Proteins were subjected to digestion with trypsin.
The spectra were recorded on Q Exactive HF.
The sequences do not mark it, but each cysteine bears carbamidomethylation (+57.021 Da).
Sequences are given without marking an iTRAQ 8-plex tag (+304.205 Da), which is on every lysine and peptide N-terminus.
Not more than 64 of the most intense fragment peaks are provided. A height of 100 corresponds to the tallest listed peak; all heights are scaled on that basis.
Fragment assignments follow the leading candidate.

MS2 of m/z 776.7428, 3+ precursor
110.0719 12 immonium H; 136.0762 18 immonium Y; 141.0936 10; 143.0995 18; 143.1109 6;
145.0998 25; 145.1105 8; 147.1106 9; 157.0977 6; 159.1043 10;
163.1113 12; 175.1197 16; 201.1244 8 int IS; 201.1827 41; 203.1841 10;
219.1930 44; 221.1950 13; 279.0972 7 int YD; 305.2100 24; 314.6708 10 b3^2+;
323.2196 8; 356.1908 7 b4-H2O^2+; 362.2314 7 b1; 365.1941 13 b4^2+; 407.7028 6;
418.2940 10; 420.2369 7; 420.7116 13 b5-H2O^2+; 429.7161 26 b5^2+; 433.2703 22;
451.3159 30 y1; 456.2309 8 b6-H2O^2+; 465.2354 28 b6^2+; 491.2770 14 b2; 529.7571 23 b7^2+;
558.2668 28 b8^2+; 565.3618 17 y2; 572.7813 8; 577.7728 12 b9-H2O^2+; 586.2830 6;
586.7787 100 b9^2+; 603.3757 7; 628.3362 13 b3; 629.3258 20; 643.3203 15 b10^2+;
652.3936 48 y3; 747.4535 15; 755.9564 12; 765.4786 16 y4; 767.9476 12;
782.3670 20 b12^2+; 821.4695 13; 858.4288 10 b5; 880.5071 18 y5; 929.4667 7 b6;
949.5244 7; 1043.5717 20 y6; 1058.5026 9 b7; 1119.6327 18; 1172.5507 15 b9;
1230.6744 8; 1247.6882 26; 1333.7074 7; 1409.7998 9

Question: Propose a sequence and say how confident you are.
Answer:
1. GEHTEAEGGIYDISNK [highly likely, 90%]